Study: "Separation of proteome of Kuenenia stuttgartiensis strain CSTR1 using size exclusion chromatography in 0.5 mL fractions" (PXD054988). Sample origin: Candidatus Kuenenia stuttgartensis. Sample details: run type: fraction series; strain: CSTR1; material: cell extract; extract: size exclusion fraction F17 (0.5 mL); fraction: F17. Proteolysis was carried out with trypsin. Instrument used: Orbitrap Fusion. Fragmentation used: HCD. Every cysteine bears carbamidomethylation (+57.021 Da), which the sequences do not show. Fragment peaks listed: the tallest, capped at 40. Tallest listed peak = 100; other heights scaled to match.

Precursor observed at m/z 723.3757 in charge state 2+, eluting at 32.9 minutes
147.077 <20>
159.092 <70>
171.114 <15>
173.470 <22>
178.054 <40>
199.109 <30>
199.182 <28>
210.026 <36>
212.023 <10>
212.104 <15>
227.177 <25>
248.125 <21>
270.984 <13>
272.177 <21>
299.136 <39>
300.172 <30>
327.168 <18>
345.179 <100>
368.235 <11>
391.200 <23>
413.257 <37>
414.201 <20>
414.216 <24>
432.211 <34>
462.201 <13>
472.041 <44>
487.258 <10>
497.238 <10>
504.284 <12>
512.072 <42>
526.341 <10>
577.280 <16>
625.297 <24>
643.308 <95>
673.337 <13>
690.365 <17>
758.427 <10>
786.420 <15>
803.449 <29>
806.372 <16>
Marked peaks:
147.077: y2
159.092: immonium W
171.114: int(PT-CO)
199.109: int(PT)
199.182: a2
212.104: int(PN)
227.177: b2
248.125: y3
272.177: int(LW-CO)
299.136: int(PNS)
300.172: int(LW)
327.168: y4-H2O
345.179: y4
391.200: int(LNY)
413.257: b3
414.201: y5-H2O
414.216: int(WLN)
432.211: y5
462.201: int(YPNS)
497.238: int(PNSPT)
526.341: b4
577.280: int(WLNY)
625.297: y7-H2O
643.308: y7
786.420: b6-NH3
803.449: b6
806.372: y8
Sequences that fit:
1. ILWLNYPNSPTGA (confidence 0.99)
Elemental formula: C68H100N16O19
Mass error: +1.2 ppm
Protein: LL-diaminopimelate aminotransferase (dapC, Q1Q3U7)
Position in protein: 170-182
Taxon: Kuenenia stuttgartiensis
Neutral mass: 1444.737 Da
Specificity: one end was not made by the enzyme
Order taken from the database: P7-N8, G12-A13